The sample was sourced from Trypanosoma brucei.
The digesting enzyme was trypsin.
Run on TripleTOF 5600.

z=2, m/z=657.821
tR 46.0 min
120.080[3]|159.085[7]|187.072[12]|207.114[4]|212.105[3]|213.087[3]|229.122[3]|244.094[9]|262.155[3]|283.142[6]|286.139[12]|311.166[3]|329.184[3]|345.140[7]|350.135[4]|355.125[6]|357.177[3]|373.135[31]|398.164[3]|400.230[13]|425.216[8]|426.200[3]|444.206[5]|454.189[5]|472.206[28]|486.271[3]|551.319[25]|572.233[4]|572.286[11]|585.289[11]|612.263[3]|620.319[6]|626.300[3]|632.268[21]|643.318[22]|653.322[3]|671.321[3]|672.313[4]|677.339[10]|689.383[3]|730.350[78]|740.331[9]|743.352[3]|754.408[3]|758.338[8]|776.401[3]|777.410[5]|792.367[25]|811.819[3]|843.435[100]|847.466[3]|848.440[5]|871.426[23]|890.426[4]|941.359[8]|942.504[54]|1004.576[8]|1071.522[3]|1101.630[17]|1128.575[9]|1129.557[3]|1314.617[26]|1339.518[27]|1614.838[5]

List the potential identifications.
DAGEVISAFYSR 0.99

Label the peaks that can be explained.
262.16 y2, 425.22 y3, 572.29 y4, 643.32 y5, 730.35 y6, 843.44 y7, 942.50 y8, 1128.58 y10, 187.07 b2, 244.09 b3, 373.14 b4, 472.21 b5, 585.29 b6, 672.31 b7, 743.35 b8, 890.43 b9, 626.30 y5-NH3, 355.13 b4-H2O, 454.19 b5-H2O, 345.14 a4, 444.21 a5, 1314.62 parent, 229.12 int EV, 286.14 int GEV, 357.18 int AGEV, 120.08 imm. F

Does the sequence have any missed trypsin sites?
Missed sites: 0.